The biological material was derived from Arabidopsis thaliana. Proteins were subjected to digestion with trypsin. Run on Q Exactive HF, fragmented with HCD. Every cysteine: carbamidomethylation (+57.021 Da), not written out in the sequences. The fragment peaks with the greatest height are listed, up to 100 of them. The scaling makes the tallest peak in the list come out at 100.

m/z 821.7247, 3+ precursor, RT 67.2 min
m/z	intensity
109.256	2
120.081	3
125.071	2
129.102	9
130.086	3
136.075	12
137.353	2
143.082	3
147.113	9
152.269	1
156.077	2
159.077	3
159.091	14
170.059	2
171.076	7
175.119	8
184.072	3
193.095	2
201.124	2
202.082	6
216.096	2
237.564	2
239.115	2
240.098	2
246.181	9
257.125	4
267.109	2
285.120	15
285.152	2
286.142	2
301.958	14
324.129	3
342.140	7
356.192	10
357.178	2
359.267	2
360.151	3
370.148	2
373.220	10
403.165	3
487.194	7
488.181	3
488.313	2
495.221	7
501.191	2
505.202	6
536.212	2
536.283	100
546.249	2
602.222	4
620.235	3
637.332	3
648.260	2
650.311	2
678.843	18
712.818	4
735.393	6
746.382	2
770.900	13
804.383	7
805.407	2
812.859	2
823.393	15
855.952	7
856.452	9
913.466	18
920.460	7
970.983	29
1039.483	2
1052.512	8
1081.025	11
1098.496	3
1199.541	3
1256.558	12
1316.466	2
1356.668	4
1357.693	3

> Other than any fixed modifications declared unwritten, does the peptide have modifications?
Yes, record deamidation on N8.

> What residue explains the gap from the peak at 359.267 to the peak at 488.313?
It works out to 129.046, which fits glutamate (E) (residue mass 129.043).

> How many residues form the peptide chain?
The peptide has 25 residues.

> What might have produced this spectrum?
GGSTGYDN[Deamidated]AVALPAGGRGDEEELVK (confidence 0.95)

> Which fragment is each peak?
129.102 [y1-H2O]; 130.086 [y1-NH3]; 136.075 [imm. Y]; 147.113 [y1]; 184.072 [b3-H2O]; 202.082 [b3]; 246.181 [y2]; 285.120 [b4-H2O]; 286.142 [internal-N[Deamidated]AV]; 342.140 [b5-H2O]; 357.178 [internal-N[Deamidated]AVA]; 359.267 [y3]; 360.151 [b5]; 488.313 [y4]; 505.202 [b6-H2O]; 620.235 [b7-H2O]; 678.843 [y13²⁺]; 770.900 [y15²⁺]; 855.952 [y17²⁺]; 856.452 [y17²⁺ iso1]; 913.466 [y18²⁺]; 970.983 [y19²⁺]; 1052.512 [y20²⁺]; 1081.025 [y21²⁺]; 1356.668 [y13]

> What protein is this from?
Oxygen-evolving enhancer protein 1-1, chloroplastic (PSBO1, P23321), residues 248 to 272.